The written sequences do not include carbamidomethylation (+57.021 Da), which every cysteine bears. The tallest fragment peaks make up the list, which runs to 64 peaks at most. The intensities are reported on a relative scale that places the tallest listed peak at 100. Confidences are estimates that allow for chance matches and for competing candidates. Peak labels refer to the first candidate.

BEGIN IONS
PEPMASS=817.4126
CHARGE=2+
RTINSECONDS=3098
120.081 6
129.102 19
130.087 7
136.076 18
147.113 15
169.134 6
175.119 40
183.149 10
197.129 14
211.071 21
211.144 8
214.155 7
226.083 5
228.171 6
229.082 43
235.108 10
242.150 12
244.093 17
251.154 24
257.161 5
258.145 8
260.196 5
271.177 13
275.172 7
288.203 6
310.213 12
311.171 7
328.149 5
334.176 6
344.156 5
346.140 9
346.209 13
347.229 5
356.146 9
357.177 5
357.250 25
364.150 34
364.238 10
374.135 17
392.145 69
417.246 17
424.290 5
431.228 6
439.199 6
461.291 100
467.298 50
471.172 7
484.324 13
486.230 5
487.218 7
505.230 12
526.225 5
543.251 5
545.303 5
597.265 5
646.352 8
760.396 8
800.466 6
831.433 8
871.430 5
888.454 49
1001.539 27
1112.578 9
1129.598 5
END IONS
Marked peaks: 147.113 [y1], 275.172 [y2], 346.209 [y3], 417.246 [y4], 545.303 [y5], 646.352 [y6], 760.396 [y7], 831.433 [y8], 888.454 [y9], 1001.539 [y10], 1129.598 [y11], 229.082 [b2], 392.145 [b3], 505.230 [b4], 129.102 [y1-H2O], 130.087 [y1-NH3], 257.161 [y2-H2O], 258.145 [y2-NH3], 871.430 [y9-NH3], 1112.578 [y11-NH3], 211.071 [b2-H2O], 374.135 [b3-H2O], 487.218 [b4-H2O], 364.150 [a3], 214.155 [internal-LQ-CO], 242.150 [internal-LQ], 334.176 [internal-GYL], 344.156 [internal-NTQ], 136.076 [imm. Y]
First choice: (ac)-EGYLQIGANTQAAQK
Estimated probability: 0.99
Elemental formula: C70H112N20O25
Monoisotopic mass: 1632.8107 Da
Precursor mass error: -0.1 ppm
Bonds covered: 13 of 14
From protein: Liver carboxylesterase 1 (CES1, P23141)
Species: Homo sapiens
Order taken from the database: E1-G2

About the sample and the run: Derived from Homo sapiens. Sample conditions: clinical group: histologically normal; time: adult; material: liver; extract: SDS-PAGE gel protein fractionation; method: gel fractionation, LTQ Orbitrap Elite; fraction: 10. Digestion was done with trypsin. Fragmentation type: HCD.